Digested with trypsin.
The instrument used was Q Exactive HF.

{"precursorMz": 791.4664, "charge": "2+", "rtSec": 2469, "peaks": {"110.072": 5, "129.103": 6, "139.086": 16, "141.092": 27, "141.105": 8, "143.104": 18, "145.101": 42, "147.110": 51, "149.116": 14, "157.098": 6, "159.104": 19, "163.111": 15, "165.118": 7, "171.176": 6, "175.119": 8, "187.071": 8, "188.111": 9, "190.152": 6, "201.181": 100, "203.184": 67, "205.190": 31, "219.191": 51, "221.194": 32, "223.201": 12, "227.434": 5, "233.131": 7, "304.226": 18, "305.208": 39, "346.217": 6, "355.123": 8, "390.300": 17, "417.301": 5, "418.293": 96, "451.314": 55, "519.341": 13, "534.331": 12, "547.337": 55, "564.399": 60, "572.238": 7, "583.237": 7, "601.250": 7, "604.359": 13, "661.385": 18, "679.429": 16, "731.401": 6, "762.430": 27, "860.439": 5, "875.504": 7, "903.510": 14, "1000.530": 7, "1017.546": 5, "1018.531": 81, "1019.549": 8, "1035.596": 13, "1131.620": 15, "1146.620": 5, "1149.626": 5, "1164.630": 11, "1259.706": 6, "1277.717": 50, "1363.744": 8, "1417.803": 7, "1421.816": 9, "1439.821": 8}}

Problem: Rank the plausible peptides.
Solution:
  [iTRAQ8plex]-LEGGELDLK[iTRAQ8plex], 99%

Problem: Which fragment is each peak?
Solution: 390.300 = a1; 418.293 = b1; 451.314 = y1; 519.341 = a2; 547.337 = b2; 564.399 = y2; 604.359 = b3; 661.385 = b4; 679.429 = y3; 903.510 = b6; 1000.530 = b7-H2O; 1018.531 = b7; 1035.596 = y7; 1131.620 = b8; 1146.620 = y8-H2O; 1164.630 = y8

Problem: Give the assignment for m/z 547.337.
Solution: The peak at m/z 547.337 is the ion b2, which here means the first 2 residues (LE), charge 1+.

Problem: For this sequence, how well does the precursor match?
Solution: The mass error is -3.3 ppm, as the calculated m/z is 791.4690.